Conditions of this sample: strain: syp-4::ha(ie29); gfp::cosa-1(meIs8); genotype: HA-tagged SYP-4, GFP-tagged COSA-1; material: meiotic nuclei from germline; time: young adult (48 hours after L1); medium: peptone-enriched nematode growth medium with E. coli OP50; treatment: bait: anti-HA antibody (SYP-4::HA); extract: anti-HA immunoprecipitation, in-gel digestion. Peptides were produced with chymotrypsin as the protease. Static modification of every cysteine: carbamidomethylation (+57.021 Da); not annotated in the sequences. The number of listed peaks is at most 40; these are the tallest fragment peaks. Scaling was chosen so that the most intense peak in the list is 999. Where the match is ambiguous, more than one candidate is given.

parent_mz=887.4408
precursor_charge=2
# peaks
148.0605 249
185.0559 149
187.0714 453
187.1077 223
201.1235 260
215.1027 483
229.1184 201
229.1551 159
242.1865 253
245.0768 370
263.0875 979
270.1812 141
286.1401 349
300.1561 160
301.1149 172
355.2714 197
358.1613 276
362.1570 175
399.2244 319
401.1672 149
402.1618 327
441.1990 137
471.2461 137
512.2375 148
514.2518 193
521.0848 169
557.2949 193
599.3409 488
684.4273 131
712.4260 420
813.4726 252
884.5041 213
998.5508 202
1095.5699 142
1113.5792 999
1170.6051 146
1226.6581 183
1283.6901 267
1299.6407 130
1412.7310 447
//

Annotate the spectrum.
148.0605 is y1 | 263.0875 is y2 | 362.1570 is y3 | 242.1865 is b2 | 355.2714 is b3 | 599.3409 is b5 | 712.4260 is b6 | 813.4726 is b7 | 884.5041 is b8 | 998.5508 is b9 | 1113.5792 is b10 | 557.2949 is b10^2 | 1226.6581 is b11 | 1283.6901 is b12 | 1412.7310 is b13 | 245.0768 is y2-H2O | 1095.5699 is b10-H2O | 684.4273 is a6 | 187.0714 is int GE | 187.1077 is int VD-CO | 201.1235 is int DI-CO | 215.1027 is int VD | 229.1184 is int DI | 286.1401 is int DLG | 300.1561 is int LGE | 301.1149 is int AND | 358.1613 is int IED | 399.2244 is int LGEV | 401.1672 is int GEVD | 402.1618 is int TAND | 471.2461 is int IEDI

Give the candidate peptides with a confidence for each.
IKIEDITANDLGEVDE (very high, 99%)

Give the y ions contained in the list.
y1, y2 and y3.

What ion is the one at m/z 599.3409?
m/z 599.3409 is labelled b5, which refers to the first 5 residues (IKIED), charge 1+.